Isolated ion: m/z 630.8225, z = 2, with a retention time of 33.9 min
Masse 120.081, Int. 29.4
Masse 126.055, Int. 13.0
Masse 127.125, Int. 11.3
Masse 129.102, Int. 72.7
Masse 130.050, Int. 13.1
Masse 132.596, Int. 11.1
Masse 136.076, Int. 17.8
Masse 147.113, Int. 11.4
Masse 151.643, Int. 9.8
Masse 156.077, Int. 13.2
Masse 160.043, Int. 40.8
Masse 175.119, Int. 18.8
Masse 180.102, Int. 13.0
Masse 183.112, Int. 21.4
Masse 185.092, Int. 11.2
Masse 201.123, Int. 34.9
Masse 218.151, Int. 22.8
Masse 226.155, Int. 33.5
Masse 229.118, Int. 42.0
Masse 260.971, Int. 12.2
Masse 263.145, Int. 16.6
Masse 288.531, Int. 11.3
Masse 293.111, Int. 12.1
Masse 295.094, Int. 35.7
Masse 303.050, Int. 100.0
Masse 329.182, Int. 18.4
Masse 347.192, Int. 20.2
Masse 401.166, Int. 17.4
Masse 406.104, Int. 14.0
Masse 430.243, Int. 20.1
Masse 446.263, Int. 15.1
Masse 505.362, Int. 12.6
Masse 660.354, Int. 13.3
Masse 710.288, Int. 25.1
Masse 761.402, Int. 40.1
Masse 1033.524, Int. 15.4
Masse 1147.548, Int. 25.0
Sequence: LDGDVTDVVEAK
Certainty: high, 99%
Mods: none
Share of listed intensity explained: 38%
From protein: Proprotein convertase subtilisin/kexin type 6 (PCSK6, P29122)
Taxon: Homo sapiens
Ions assigned: 129.102 is y1-H2O, 147.113 is y1, 201.123 is a2, 218.151 is y2, 229.118 is b2, 329.182 is y3-H2O, 347.192 is y3, 401.166 is b4, 446.263 is y4, 660.354 is y6, 761.402 is y7, 1147.548 is y11

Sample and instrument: The sample analysed here came from Homo sapiens. Sample details: material: organoid conditioned medium; treatment: forskolin; dose: 10 µM; time: 24 h secretion after 5 days differentiation; extract: 10 kDa filtrate, endogenous peptides. Proteins were proteolysed with trypsin. The spectra come from Q Exactive HF, and fragmentation was by HCD.